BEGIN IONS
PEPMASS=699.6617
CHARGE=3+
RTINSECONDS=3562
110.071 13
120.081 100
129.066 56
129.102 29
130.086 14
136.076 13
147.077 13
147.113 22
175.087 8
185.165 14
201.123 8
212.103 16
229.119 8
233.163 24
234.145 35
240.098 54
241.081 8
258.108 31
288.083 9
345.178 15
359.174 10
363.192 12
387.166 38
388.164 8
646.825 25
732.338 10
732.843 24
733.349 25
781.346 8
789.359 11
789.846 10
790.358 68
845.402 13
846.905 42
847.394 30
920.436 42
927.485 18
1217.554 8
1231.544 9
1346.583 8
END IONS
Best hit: EQFLDGDAWTNRW(ox)VESK
Match confidence: 0.35
Next best: EQFLDGDAW(ox)TNRWVESK (confidence 0.35)
Observed mass: 2095.963 Da
What each peak is (top candidate):
  120.081 imm(F)
  129.102 y1-H2O
  130.086 y1-NH3
  147.113 y1
  201.123 int LD-CO
  229.119 int LD
  234.145 y2
  240.098 b2-H2O
  241.081 b2-NH3
  258.108 b2
  288.083 int DGD
  345.178 y3-H2O
  359.174 int AWT
  363.192 y3
  387.166 b3-H2O
  646.825 y10 2+
  732.843 y12 2+
  733.349 y12 2+ M+1
  781.346 y13-H2O 2+
  790.358 y13 2+
  846.905 y14 2+
  920.436 y15 2+

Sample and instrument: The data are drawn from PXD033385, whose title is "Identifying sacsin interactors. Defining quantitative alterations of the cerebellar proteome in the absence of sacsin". Organisms in this study: Homo sapiens and Mus musculus. Experimental condition: strain: C57BL/6; material: cerebellum; genotype: Sacs knockout; extract: whole tissue lysate (8 M urea); method: Orbitrap Exploris 480. The proteins were cleaved with trypsin. The technique used to fragment the peptides was HCD.